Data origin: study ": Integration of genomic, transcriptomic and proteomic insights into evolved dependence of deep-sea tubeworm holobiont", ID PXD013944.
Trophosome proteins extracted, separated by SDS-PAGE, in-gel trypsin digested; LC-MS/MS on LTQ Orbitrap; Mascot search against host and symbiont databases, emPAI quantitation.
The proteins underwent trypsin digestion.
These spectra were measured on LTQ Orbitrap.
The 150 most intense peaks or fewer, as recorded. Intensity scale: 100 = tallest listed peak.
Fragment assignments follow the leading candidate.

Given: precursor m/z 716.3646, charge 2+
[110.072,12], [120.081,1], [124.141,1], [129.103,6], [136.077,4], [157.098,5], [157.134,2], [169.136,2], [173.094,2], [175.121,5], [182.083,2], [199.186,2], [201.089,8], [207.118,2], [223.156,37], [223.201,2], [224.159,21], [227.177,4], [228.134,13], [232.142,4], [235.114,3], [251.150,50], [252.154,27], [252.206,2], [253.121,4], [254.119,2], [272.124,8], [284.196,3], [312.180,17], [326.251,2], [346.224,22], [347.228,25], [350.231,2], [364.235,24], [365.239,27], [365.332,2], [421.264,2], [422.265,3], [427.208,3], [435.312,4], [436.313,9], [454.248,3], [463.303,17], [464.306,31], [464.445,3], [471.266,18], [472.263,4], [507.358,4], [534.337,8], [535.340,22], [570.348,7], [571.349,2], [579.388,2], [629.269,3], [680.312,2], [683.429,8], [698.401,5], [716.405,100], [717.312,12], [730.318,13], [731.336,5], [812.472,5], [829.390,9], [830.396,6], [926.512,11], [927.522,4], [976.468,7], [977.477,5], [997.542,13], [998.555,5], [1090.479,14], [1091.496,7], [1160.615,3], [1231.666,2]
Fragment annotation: 175.121 -> y1, 471.266 -> y4, 570.348 -> y5, 683.429 -> y6, 812.472 -> y7, 926.512 -> y8, 997.542 -> y9, 1160.615 -> y10, 1231.666 -> y11, 201.089 -> b2, 272.124 -> b3, 454.248 -> y4-NH3, 254.119 -> b3-H2O, 173.094 -> a2, 136.077 -> imm Y, 571.349 -> y5 iso1, 927.522 -> y8 iso1
ID: AEAYANEIVPQAR, firm, 99%
Elemental formula: C62H98N18O21 | Monoisotopic mass: 1430.7154 Da | Precursor error: -0.5 ppm | Bonds covered: 9 of 12 | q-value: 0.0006 | Precursor neutral mass: 1430.715 Da